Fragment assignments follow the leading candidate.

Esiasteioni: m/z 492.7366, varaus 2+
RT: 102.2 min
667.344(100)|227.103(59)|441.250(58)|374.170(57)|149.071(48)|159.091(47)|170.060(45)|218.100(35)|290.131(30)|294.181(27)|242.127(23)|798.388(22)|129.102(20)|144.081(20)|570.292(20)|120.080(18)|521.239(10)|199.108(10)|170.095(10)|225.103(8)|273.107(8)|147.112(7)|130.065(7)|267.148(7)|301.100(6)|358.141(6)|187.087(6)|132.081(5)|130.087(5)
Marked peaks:
| m/z | ion |
|---|---|
| 667.344 | y5 |
| 227.103 | int PE |
| 441.250 | y3 |
| 374.170 | int PEF |
| 159.091 | immonium W |
| 290.131 | a2 |
| 294.181 | y2 |
| 798.388 | y6 |
| 129.102 | y1-18 |
| 570.292 | y4 |
| 120.080 | immonium F |
| 521.239 | int PEFF |
| 199.108 | int PE-28 |
| 147.112 | y1 |
| 358.141 | int MPE |
| 130.087 | y1-17 |
Top candidate: WMPEFFK (almost certain, 99%)
Elemental formula: C50H65N9O10S
Precursor mass error: +1.2 ppm
Matched intensity: 68%
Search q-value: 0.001
Protein match: Katanin p60 ATPase-containing subunit A1 (KATNA1, O75449)
Taxon: Homo sapiens
Specificity: one end was not made by the enzyme

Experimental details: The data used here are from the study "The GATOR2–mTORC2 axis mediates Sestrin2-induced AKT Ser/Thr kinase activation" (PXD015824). Biological source: Homo sapiens. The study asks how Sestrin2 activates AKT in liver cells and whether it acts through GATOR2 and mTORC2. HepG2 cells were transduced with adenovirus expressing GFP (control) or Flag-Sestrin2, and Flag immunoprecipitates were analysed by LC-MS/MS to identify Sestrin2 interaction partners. Recorded for this sample: strain: HepG2; material: cell lysate; extract: anti-Flag pull-down; time: 24 h after adenovirus. Proteins were proteolysed with trypsin. The fragmentation method was HCD, and the measurements were made on Orbitrap Fusion.